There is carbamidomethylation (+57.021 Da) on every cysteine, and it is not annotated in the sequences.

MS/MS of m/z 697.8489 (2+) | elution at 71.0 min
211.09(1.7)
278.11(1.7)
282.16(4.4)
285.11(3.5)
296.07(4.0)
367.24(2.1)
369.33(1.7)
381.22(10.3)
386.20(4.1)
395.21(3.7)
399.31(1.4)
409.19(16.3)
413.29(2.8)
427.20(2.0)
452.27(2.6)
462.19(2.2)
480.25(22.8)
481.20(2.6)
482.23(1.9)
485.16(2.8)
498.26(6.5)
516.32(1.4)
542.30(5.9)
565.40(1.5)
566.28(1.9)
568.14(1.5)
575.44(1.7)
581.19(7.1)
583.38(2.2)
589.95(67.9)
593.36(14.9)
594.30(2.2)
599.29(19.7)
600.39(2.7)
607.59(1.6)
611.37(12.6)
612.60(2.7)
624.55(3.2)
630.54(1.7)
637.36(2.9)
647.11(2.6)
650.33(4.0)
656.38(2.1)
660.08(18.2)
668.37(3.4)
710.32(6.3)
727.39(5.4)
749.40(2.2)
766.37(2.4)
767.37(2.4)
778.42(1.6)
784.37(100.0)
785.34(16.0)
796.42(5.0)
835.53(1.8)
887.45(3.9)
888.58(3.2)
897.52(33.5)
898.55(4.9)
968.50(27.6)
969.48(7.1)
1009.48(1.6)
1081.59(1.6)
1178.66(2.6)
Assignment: ESPIALGQGGVTHE
Confidence: near certain, 99%
Other possibilities: none in contention
Calculated monoisotopic mass: 1393.6838 Da | Cleavages seen: 9 of 13 | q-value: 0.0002 | Observed mass: 1393.683 Da
Explained peaks: y8 = 784.37; y12(2+) = 589.95; y9 = 897.52; y10 = 968.50; b5-18 = 480.25; y6 = 599.29; b4-18 = 409.19; y8 13C = 785.34; b6-18 = 593.36; b6 = 611.37; y10 13C = 969.48; b5 = 498.26; y7-17 = 710.32; y5 = 542.30; y7 = 727.39; b8 = 796.42; y9 13C = 898.55; y3 = 386.20; b7-18 = 650.33; b3-18 = 296.07; y2 = 285.11; b7 = 668.37; y6 13C = 600.39; b5-18 13C = 481.20; y12 = 1178.66; y8-17 = 767.37; y8-18 = 766.37; a6 = 583.38; b4 = 427.20; b8-18 = 778.42

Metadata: The specimen is from Schizosaccharomyces pombe OY26. Protease: Glu-C. MS2 spectra: CID, acquired on LTQ Orbitrap Elite. MS2 resolution: low (0.5 m/z tolerance).